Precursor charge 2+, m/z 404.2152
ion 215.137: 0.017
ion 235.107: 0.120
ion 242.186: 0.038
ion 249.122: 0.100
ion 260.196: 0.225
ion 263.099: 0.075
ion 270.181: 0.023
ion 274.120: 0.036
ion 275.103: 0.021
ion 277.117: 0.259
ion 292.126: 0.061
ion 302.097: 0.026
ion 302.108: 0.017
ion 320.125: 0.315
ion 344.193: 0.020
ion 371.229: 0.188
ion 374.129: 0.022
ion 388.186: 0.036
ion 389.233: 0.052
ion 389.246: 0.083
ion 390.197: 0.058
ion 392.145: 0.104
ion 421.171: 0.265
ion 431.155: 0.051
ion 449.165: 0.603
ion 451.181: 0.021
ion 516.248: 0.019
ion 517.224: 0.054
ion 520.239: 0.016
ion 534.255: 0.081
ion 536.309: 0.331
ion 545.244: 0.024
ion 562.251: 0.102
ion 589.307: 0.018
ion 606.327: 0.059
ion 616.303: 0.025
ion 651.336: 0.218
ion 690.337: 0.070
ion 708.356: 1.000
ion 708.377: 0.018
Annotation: 242.186 y2-H2O; 249.122 internal-FE-CO; 260.196 y2; 277.117 internal-FE; 320.125 internal-GDF; 371.229 y3-H2O; 389.233 y3; 392.145 internal-DFE; 449.165 internal-GDFE; 536.309 y4; 651.336 y5; 690.337 y6-H2O; 708.356 y6
Best candidate: VGDFEIK
How sure: confident
Elemental formula: C37H58N8O12 | Theoretical neutral mass: 806.4174 Da | Bonds covered: 5 of 6 | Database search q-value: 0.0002 | Protein match: Di-/tripeptide transporter (CCNA_03524, A0A0H3CBT4) | Protein's organism: Caulobacter vibrioides | Measured neutral mass: 806.416 Da

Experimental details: Sample: Caulobacter vibrioides NA1000. Conditions of this sample: strain: NA1000; material: whole cells. Proteolysis: trypsin. Data acquired on timsTOF Pro.